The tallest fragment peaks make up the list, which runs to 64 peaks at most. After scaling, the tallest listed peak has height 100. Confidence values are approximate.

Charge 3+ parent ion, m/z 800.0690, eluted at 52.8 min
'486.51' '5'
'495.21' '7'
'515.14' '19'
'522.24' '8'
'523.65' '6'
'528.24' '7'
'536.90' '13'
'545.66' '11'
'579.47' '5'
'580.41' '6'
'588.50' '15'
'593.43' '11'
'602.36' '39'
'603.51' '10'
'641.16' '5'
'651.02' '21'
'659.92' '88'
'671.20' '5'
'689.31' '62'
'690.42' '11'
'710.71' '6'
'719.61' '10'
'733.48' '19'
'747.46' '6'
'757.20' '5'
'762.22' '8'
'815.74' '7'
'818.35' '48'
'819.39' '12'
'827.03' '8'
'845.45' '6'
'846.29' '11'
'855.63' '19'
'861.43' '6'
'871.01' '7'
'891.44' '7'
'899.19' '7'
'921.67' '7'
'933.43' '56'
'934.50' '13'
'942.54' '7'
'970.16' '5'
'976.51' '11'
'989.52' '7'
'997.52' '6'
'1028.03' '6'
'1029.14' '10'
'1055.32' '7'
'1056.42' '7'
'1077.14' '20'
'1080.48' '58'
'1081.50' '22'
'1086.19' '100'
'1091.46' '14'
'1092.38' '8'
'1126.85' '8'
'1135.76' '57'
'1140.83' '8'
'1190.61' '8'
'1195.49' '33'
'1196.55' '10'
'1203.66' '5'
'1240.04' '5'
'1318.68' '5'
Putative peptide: KVNSQRFETIDFDESSGAVLR
Probability correct: 99%
Runners-up: none found
Chemical formula: C103H164N30O36
Share of listed intensity explained: 75%
Neutral mass: 2397.185 Da
Order not fixed by the main ion series: S4-E8, G17-R21
Explained peaks:
'486.51' '5' "n/a"
'495.21' '7' "b8 2+"
'515.14' '19' "y5"
'522.24' '8' "n/a"
'523.65' '6' "n/a"
'528.24' '7' "n/a"
'536.90' '13' "n/a"
'545.66' '11' "b9 2+"
'579.47' '5' "n/a"
'580.41' '6' "n/a"
'588.50' '15' "n/a"
'593.43' '11' "b10-H2O 2+"
'602.36' '39' "y6 or b10 2+"
'603.51' '10' "n/a"
'641.16' '5' "n/a"
'651.02' '21' "b11-H2O 2+"
'659.92' '88' "b11 2+"
'671.20' '5' "n/a"
'689.31' '62' "y7"
'690.42' '11' "y7 M+1"
'710.71' '6' "n/a"
'719.61' '10' "n/a"
'733.48' '19' "b12 2+"
'747.46' '6' "n/a"
'757.20' '5' "n/a"
'762.22' '8' "n/a"
'815.74' '7' "n/a"
'818.35' '48' "y8"
'819.39' '12' "y8 M+1"
'827.03' '8' "n/a"
'845.45' '6' "n/a"
'846.29' '11' "b14-H2O 2+"
'855.63' '19' "b14 2+"
'861.43' '6' "n/a"
'871.01' '7' "n/a"
'891.44' '7' "n/a"
'899.19' '7' "n/a"
'921.67' '7' "n/a"
'933.43' '56' "y9"
'934.50' '13' "y9 M+1"
'942.54' '7' "b16 2+"
'970.16' '5' "n/a"
'976.51' '11' "y17-H2O 2+"
'989.52' '7' "b8"
'997.52' '6' "n/a"
'1028.03' '6' "n/a"
'1029.14' '10' "y18 2+"
'1055.32' '7' "n/a"
'1056.42' '7' "n/a"
'1077.14' '20' "y19-H2O 2+"
'1080.48' '58' "y10"
'1081.50' '22' "y10 M+1"
'1086.19' '100' "y19 2+"
'1091.46' '14' "n/a"
'1092.38' '8' "n/a"
'1126.85' '8' "n/a"
'1135.76' '57' "y20 2+"
'1140.83' '8' "n/a"
'1190.61' '8' "n/a"
'1195.49' '33' "y11"
'1196.55' '10' "y11 M+1"
'1203.66' '5' "b10"
'1240.04' '5' "n/a"
'1318.68' '5' "b11"

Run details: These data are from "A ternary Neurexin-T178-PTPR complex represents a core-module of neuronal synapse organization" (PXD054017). Species in the dataset: Mus musculus and Rattus norvegicus. Protease used: trypsin. MS2 fragmentation method: CID. The fragment scans are low resolution (about ±0.5 m/z).